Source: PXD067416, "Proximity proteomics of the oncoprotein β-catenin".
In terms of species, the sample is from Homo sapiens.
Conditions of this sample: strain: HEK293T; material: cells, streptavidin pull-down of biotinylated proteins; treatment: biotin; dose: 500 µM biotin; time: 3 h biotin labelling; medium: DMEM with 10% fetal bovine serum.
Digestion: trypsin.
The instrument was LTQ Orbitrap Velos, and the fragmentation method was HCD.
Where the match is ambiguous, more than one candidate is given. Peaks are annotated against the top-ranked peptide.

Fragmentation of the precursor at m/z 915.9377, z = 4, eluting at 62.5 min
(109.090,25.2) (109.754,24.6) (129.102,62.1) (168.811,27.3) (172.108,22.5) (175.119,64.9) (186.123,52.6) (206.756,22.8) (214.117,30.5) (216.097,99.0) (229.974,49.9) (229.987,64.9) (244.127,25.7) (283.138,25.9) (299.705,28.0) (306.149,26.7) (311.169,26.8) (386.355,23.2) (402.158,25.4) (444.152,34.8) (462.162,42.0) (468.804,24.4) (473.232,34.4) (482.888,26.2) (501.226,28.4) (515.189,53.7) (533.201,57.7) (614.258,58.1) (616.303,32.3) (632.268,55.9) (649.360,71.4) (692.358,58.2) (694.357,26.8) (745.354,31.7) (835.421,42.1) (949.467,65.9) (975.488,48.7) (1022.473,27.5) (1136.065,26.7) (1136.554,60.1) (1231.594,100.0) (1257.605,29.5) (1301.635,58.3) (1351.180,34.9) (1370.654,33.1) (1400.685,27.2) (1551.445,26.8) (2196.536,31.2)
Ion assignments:
175.119: y1 +R
649.360: y6
835.421: y8 +AD
949.467: y9 +N
1231.594: y12 +PNA
616.303: y12(2+)
1136.065: y24(2+)
1257.605: y27(2+) +GSV
462.162: b5
533.201: b6 +A
632.268: b7 +V
745.354: b8 +I
444.152: b5-H2O
515.189: b6-H2O
614.258: b7-H2O
216.097: internal GGT
244.127: internal VSG
283.138: internal APN
1136.554: y24(2+) 13C
Hits:
1. MGGTDAVITNVSGSVSSAGRPASASPAPNANADGTKTSR via the M+1 peak: 20%
2. MGGTDAVITNVSGSVSSAGR(+0.98)PASASPAPNANADGTKTSR: 15%
3. MGGTDAVITN(+0.98)VSGSVSSAGRPASASPAPNANADGTKTSR: 15%
Measured neutral mass: 3659.722 Da (M+1 peak)